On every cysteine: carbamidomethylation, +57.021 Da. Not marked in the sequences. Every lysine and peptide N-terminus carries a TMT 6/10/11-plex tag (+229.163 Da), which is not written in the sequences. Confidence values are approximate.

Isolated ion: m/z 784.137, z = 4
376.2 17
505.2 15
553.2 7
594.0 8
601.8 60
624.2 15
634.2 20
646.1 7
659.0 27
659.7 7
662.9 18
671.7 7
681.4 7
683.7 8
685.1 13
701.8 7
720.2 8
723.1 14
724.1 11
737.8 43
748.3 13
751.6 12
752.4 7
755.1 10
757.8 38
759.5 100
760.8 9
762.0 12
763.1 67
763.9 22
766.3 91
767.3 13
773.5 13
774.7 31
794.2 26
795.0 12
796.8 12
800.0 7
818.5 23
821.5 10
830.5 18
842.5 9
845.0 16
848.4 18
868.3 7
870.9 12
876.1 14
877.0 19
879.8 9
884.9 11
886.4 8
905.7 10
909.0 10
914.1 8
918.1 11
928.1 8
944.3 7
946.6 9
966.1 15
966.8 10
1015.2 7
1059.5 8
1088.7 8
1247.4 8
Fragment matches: [(376.2, "y1"), (505.2, "y2"), (553.2, "y7++"), (601.8, "y8++"), (634.2, "y3"), (646.1, "b3"), (737.8, "b10++"), (748.3, "y4-NH3"), (794.2, "b11++"), (830.5, "y12++"), (845.0, "b12++"), (909.0, "b13++"), (944.3, "y14++"), (966.8, "b14++"), (1015.2, "b15++"), (1247.4, "b8")]
Top candidate: QQCMEELVNLITQDPPQDMEEK
Confidence: secure, 99%
Mods: only the fixed ones | Formula: C126[13C]8H219N31[15N]2O46S3 | Calculated monoisotopic mass: 3132.5183 Da | Intensity explained: 26% | Cleavages seen: 11 of 21 | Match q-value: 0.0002 | Neutral mass: 3132.519 Da | Order not fixed by the main ion series: Q1-C3, M4-V8, N9-L10, P16-M19

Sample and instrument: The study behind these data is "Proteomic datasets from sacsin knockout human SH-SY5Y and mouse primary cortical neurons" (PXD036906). This one is from Mus musculus. Proteins were digested with trypsin. Ions fragmented via CID. MS2 resolution: low (0.5 m/z tolerance).